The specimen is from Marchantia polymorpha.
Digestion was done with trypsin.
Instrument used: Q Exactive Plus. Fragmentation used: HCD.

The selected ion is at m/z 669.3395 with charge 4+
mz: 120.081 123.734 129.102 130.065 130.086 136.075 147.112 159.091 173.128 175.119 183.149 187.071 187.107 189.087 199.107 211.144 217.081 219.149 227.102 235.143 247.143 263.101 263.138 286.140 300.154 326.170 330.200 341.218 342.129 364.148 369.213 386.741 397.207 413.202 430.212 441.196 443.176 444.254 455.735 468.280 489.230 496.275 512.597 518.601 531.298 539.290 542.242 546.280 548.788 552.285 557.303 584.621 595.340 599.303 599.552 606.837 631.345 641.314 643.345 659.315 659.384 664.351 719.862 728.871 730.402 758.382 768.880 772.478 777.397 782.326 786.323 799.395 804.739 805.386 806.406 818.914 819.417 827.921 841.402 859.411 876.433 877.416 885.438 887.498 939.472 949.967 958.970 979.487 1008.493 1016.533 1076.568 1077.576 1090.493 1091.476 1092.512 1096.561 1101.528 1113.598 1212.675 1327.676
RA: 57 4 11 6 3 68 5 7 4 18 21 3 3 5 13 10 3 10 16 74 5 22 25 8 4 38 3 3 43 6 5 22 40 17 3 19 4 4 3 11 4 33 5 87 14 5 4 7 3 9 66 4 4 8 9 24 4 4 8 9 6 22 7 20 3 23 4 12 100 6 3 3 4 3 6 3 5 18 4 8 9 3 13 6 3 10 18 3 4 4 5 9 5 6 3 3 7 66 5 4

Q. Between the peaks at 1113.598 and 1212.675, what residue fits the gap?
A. It works out to 99.077, which fits valine (V) (residue mass 99.068).

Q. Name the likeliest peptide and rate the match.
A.
- VYPLDAVFDTPEDVPEDIKNNKR: secure

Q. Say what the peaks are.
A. {"175.119": "y1+", "531.298": "y4+", "659.384": "y5+", "330.200": "y5++", "772.478": "y6+", "386.741": "y6++", "887.498": "y7+", "444.254": "y7++", "1016.533": "y8+", "1113.598": "y9+", "557.303": "y9++", "1212.675": "y10+", "606.837": "y10++", "1327.676": "y11+", "664.351": "y11++", "728.871": "y12++", "777.397": "y13++", "518.601": "y13+++", "827.921": "y14++", "552.285": "y14+++", "885.438": "y15++", "958.970": "y16++", "1008.493": "y17++", "1101.528": "y19++", "804.739": "y21+++", "263.138": "b2+", "1096.561": "y9-NH3+", "548.788": "y9-NH3++", "719.862": "y12-H2O++", "768.880": "y13-NH3++", "818.914": "y14-H2O++", "819.417": "y14-NH3++", "876.433": "y15-H2O++", "949.967": "y16-H2O++", "235.143": "a2+", "183.149": "internal PL-CO", "187.071": "internal DA", "189.087": "internal DT-CO", "199.107": "internal TP", "211.144": "internal PL", "217.081": "internal DT", "219.149": "internal VF-CO", "227.102": "internal PE", "247.143": "internal VF", "263.101": "internal FD", "286.140": "internal DAV", "300.154": "internal LDA", "326.170": "internal PLD", "342.129": "internal PED", "364.148": "internal FDT", "397.207": "internal PLDA", "441.196": "internal PEDV", "443.176": "internal DTPE", "489.230": "internal YPLD", "496.275": "internal PLDAV", "643.345": "internal PLDAVF", "120.081": "F immonium", "136.075": "Y immonium"}

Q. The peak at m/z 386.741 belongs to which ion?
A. m/z 386.741 is labelled y6++, which refers to the last 6 residues (IKNNKR), charge 2+.

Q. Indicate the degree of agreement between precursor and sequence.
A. The expected m/z is 669.3394, making the error +0.1 ppm.

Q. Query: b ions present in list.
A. b2.

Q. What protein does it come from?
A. enoyl-[acyl-carrier-protein] reductase (NADH) (AXG93_1630s1050, A0A176VQK6), residues 182 to 204 (other genes whose proteins hold it: 1).